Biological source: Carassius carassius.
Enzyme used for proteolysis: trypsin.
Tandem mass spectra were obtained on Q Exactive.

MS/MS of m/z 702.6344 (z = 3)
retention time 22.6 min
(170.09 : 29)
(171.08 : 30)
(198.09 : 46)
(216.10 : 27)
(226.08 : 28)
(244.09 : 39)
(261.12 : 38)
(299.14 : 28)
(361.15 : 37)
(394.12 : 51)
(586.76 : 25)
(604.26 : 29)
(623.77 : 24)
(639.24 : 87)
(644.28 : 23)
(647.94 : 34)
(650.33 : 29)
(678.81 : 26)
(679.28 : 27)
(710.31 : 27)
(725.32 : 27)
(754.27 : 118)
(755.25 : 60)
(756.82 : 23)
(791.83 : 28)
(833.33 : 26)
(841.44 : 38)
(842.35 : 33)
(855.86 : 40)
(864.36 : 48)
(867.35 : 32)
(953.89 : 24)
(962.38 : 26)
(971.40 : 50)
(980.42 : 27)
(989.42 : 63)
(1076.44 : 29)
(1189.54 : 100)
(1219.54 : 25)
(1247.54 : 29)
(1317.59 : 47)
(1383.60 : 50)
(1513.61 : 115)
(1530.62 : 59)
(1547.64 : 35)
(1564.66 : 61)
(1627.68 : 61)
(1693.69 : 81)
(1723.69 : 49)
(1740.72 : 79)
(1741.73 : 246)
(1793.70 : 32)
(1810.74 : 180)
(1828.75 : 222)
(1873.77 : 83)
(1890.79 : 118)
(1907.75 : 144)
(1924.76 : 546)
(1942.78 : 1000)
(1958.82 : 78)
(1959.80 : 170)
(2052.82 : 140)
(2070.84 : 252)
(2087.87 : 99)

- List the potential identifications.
  QSYYDDLKNHHENNSNQ
P(correct): 99%

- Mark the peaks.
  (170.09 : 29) ?
(171.08 : 30) ?
(198.09 : 46) b2-H2O
(216.10 : 27) b2
(226.08 : 28) ?
(244.09 : 39) y2-NH3
(261.12 : 38) y2
(299.14 : 28) ?
(361.15 : 37) b3-H2O
(394.12 : 51) internal YDD
(586.76 : 25) ?
(604.26 : 29) ?
(623.77 : 24) b10-H2O++
(639.24 : 87) b5-H2O
(644.28 : 23) ?
(647.94 : 34) ?
(650.33 : 29) ?
(678.81 : 26) ?
(679.28 : 27) ?
(710.31 : 27) ?
(725.32 : 27) y12++
(754.27 : 118) b6-H2O
(755.25 : 60) b6-NH3
(756.82 : 23) b12-H2O++
(791.83 : 28) ?
(833.33 : 26) ?
(841.44 : 38) ?
(842.35 : 33) y7
(855.86 : 40) y14-NH3++
(864.36 : 48) y14++
(867.35 : 32) b7-H2O
(953.89 : 24) ?
(962.38 : 26) y8-NH3
(971.40 : 50) b16-H2O++
(980.42 : 27) b16++
(989.42 : 63) y16++
(1076.44 : 29) ?
(1189.54 : 100) ?
(1219.54 : 25) ?
(1247.54 : 29) b10-NH3
(1317.59 : 47) y11-NH3
(1383.60 : 50) b11-H2O
(1513.61 : 115) b12-NH3
(1530.62 : 59) ?
(1547.64 : 35) y13-NH3
(1564.66 : 61) y13
(1627.68 : 61) b13-NH3
(1693.69 : 81) ?
(1723.69 : 49) ?
(1740.72 : 79) b14-H2O
(1741.73 : 246) b14-NH3
(1793.70 : 32) ?
(1810.74 : 180) ?
(1828.75 : 222) b15-NH3
(1873.77 : 83) y15-NH3
(1890.79 : 118) y15
(1907.75 : 144) ?
(1924.76 : 546) ?
(1942.78 : 1000) b16-NH3
(1958.82 : 78) ?
(1959.80 : 170) b16
(2052.82 : 140) ?
(2070.84 : 252) ?
(2087.87 : 99) ?

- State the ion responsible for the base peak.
  The ion at m/z 1942.78 is b16-NH3, corresponding to the first 16 residues (QSYYDDLKNHHENNSN), charge 1+ after loss of ammonia.

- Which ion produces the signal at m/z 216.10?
  The ion at m/z 216.10 is b2, corresponding to the first 2 residues (QS), charge 1+.

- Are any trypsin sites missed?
  Total missed: 1 (after K8).

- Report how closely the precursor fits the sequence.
  -1.0 ppm, based on a calculated m/z of 702.6351.